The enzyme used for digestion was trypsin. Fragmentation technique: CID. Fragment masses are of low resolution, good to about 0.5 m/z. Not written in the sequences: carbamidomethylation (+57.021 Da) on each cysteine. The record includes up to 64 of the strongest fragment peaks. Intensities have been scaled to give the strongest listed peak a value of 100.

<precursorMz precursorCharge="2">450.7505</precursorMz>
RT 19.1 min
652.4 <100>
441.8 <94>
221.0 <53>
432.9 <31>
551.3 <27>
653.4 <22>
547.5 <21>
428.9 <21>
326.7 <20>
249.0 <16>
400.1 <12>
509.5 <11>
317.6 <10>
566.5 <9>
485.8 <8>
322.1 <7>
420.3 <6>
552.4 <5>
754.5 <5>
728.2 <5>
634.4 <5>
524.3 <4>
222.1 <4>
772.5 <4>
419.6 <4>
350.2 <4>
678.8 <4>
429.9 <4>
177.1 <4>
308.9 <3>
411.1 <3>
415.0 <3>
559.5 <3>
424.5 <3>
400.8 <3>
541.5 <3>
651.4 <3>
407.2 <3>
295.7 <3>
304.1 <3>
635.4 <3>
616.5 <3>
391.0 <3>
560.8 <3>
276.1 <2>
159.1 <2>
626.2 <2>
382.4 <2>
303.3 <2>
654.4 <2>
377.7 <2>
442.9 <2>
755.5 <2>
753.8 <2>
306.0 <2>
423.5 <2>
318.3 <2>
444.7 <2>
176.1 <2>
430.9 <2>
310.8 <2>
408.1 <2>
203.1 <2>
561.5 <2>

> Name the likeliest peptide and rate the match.
TFTTFRK (probable)

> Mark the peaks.
221.0: a2; 249.0: b2; 303.3: y2; 322.1: a3; 326.7: y5^2; 350.2: b3; 400.1: y6^2; 441.8: prec-18^2; 551.3: y4; 552.4: y4 M+1; 634.4: y5-18; 652.4: y5; 653.4: y5 M+1; 754.5: b6; 755.5: b6 M+1

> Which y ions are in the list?
y2, y4, y5 and y6.

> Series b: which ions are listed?
b2, b3 and b6.

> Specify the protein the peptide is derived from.
Benzaldehyde dehydrogenase YfmT (yfmT, O06478), residues 35 to 41.

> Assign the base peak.
Peak m/z 652.4 -> y5: the last 5 residues (TTFRK), charge 1+.